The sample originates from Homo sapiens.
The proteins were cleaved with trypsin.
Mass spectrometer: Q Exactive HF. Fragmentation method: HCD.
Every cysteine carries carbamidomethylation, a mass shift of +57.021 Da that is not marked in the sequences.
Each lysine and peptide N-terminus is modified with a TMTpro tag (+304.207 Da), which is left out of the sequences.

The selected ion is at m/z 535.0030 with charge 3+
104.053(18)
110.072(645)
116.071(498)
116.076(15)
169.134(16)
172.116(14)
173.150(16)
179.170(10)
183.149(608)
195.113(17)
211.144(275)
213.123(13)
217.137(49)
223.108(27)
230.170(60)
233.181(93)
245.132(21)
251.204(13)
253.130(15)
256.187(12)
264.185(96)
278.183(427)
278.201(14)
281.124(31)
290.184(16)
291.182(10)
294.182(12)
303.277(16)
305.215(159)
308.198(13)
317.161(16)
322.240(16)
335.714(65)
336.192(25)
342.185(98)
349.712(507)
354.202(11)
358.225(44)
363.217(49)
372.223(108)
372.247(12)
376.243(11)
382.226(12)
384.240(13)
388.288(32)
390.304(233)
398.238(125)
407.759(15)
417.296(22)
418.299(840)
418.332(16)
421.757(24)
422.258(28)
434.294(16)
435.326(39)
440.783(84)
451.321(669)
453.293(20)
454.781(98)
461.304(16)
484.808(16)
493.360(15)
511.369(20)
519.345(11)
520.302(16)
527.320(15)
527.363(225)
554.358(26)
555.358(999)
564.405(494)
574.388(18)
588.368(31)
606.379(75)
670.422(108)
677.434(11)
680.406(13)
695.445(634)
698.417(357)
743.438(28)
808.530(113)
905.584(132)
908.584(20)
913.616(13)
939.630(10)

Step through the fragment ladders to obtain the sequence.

The precursor's neutral mass is 1601.987 Da, given m/z 535.0030 and charge 3+.

y series, C-terminal end first, starting from the mass of water plus a proton (19.018):
y1 451.321: +432.303 = K(+304.21)
y2 564.405: +113.084 = L/I
y3 695.445: +131.040 = M
y4 808.530: +113.085 = L/I
y5 905.584: +97.054 = P
Delta (MH+ - last y): 697.41 = a stretch of undetermined residues

b series read N-terminus first; origin at a proton (1.007):
b1 418.299: +417.292 = L/I with the terminal +304.21
b2 555.358: +137.059 = H
b3 698.417: +143.059 = E(+14.02)

Peptide matched to the spectrum: IHE(+14.02)PIMLK, computed mass 1601.982 Da. The mass differences alone cannot distinguish L from I.

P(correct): 90%
Fragment assignments: [(104.05, "imm M"), (110.07, "imm H"), (183.15, "internal PI-CO"), (211.14, "internal PI"), (217.14, "internal IM-CO"), (245.13, "internal IM"), (253.13, "internal HE(+14.02)-CO"), (278.18, "b2++"), (281.12, "internal HE(+14.02)"), (305.22, "whole tag"), (336.19, "internal E(+14.02)PI-H2O"), (342.19, "internal PIM"), (349.71, "b3++"), (354.20, "internal E(+14.02)PI"), (390.30, "a1"), (398.24, "b4++"), (418.30, "b1"), (434.29, "y1-NH3"), (451.32, "y1"), (453.29, "y5++"), (454.78, "b5++"), (520.30, "b6++"), (527.36, "a2"), (555.36, "b2"), (564.41, "y2"), (670.42, "a3"), (677.43, "y3-H2O"), (680.41, "b3-H2O"), (695.45, "y3"), (698.42, "b3"), (808.53, "y4"), (905.58, "y5")]